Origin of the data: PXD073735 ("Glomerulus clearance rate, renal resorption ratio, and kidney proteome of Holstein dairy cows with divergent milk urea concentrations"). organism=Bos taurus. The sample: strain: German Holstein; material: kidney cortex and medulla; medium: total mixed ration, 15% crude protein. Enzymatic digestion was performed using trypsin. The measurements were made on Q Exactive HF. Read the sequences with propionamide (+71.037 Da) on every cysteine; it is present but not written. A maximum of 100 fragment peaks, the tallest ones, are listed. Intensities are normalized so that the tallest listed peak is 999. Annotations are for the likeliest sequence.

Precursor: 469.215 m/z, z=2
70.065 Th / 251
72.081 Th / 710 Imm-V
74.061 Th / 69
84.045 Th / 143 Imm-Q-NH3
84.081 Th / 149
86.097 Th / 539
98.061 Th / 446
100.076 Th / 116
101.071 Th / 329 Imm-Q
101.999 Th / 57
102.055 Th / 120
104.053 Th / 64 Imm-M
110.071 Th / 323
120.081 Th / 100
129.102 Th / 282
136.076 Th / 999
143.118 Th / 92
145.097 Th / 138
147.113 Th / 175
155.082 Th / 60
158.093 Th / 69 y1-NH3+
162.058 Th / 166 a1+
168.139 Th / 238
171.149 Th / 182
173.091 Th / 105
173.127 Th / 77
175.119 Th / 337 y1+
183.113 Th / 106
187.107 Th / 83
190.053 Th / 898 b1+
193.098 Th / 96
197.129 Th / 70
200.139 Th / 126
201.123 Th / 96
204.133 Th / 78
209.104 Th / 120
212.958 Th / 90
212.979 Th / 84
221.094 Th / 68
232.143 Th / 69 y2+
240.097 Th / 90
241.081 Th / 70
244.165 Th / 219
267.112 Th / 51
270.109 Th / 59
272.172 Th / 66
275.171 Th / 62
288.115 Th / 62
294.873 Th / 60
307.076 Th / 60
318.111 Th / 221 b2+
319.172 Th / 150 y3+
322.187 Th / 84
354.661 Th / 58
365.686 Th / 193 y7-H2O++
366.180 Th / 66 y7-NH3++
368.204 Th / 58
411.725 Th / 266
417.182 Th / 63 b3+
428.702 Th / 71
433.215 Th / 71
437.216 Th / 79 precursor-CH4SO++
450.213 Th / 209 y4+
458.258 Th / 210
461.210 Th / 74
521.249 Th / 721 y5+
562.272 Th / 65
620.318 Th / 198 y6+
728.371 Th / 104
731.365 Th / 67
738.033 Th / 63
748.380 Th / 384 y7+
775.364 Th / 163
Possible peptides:
#1 [+42.0106]-M[+15.9949]QVAMSGR (prob. 99%)
Bonds covered: 7 of 7; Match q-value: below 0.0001; Protein: Aspartyl aminopeptidase (DNPEP, A0AAA9TYV3); Organism: Bos taurus